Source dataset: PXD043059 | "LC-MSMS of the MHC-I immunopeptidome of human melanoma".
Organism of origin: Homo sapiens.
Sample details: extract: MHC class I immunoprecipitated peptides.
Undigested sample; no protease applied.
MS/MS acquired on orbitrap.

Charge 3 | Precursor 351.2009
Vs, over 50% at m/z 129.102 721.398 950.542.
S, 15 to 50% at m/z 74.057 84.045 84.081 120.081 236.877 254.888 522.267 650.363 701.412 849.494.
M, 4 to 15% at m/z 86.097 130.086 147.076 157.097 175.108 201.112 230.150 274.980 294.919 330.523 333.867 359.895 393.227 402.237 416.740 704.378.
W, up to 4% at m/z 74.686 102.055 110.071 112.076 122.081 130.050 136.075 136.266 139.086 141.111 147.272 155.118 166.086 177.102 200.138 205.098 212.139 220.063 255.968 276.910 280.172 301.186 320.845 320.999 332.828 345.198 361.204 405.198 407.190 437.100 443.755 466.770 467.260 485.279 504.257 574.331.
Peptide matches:
#1 TTKAKERAF, probability 99%
Modified residues: none; Calculated mass: 1050.5822 Da; Cleavages seen: 7 of 8; Protein: Mitofusin-2 (MFN2, O95140); Measured neutral mass: 1050.581 Da; Stretches of unproven order: R7-A8
Peak annotations: imm E-H2O 84.045 | imm K-NH3 84.081 | imm E 102.055 | imm F 120.081 | b3-H2O^2+ 157.097 | y1 166.086 | a2 175.108 | int(KA) 200.138 | int(TK-H2O) 212.139 | int(TK) 230.150 | int(TKA) 301.186 | p-H2O^3+ 345.198 | y6^2+ 361.204 | y3 393.227 | b4 402.237 | y7-NH3^2+ 416.740 | b8^2+ 443.755 | y8-H2O^2+ 466.770 | y8-NH3^2+ 467.260 | y4-H2O 504.257 | y4 522.267 | y5 650.363 | y6-NH3 704.378 | y6 721.398 | y7 849.494 | y8 950.542